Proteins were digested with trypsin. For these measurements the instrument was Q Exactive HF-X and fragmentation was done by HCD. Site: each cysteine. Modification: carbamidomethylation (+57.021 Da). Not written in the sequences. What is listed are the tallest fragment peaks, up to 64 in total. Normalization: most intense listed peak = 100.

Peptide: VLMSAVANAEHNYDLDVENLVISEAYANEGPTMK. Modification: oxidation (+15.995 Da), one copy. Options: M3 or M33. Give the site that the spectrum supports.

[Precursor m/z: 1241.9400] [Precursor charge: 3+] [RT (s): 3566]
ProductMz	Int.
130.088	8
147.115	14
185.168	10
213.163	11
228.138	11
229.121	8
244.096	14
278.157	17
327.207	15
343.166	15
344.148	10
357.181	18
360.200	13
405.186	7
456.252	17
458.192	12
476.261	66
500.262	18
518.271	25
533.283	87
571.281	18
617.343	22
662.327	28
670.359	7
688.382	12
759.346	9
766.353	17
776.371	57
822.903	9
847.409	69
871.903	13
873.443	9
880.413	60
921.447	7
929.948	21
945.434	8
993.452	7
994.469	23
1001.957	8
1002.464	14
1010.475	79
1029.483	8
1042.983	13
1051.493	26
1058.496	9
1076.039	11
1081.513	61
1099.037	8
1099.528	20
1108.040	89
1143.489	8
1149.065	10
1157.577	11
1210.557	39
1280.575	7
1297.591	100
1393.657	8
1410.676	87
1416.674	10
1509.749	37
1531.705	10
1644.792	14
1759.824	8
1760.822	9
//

The site is M3, that is, VLM[+15.9949]SAVANAEHNYDLDVENLVISEAYANEGPTMK. Placement on M3 fits y5 at 533.283, b20(2+) at 1108.040 and y12 at 1297.591; placement on M33 does not.

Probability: 0.99
Ions assigned:
| m/z | ion |
|---|---|
| 130.09 | y1-NH3 |
| 147.12 | y1 |
| 185.17 | a2 |
| 213.16 | b2 |
| 228.14 | int NL |
| 229.12 | int DL |
| 244.10 | int EN |
| 278.16 | y2 |
| 327.21 | int NLV |
| 343.17 | int VEN |
| 344.15 | int DLD |
| 357.18 | int ENL |
| 360.20 | b3 |
| 405.19 | int M[+15.9949]SAV |
| 456.25 | int VENL |
| 458.19 | int DVEN |
| 476.26 | y4 |
| 500.26 | b5-H2O |
| 518.27 | b5 |
| 533.28 | y5 |
| 617.34 | b6 |
| 662.33 | y6 |
| 688.38 | b7 |
| 759.35 | y7-NH3 |
| 766.35 | b14(2+) |
| 776.37 | y7 |
| 822.90 | b15(2+) |
| 847.41 | y8 |
| 871.90 | b16-NH3(2+) |
| 880.41 | b16(2+) |
| 929.95 | b17(2+) |
| 993.45 | y9-NH3 |
| 994.47 | b18(2+) |
| 1010.48 | y9 |
| 1042.98 | b19-NH3(2+) |
| 1051.49 | b19(2+) |
| 1081.51 | y10 |
| 1099.04 | b20-H2O(2+) |
| 1099.53 | b20-NH3(2+) |
| 1108.04 | b20(2+) |
| 1149.07 | b21-NH3(2+) |
| 1157.58 | b21(2+) |
| 1210.56 | y11 |
| 1280.58 | y12-NH3 |
| 1297.59 | y12 |
| 1393.66 | y13-NH3 |
| 1410.68 | y13 |
| 1416.67 | b13 |
| 1509.75 | y14 |
| 1531.71 | b14 |
| 1644.79 | b15 |
| 1759.82 | b16 |
| 1760.82 | b16+i |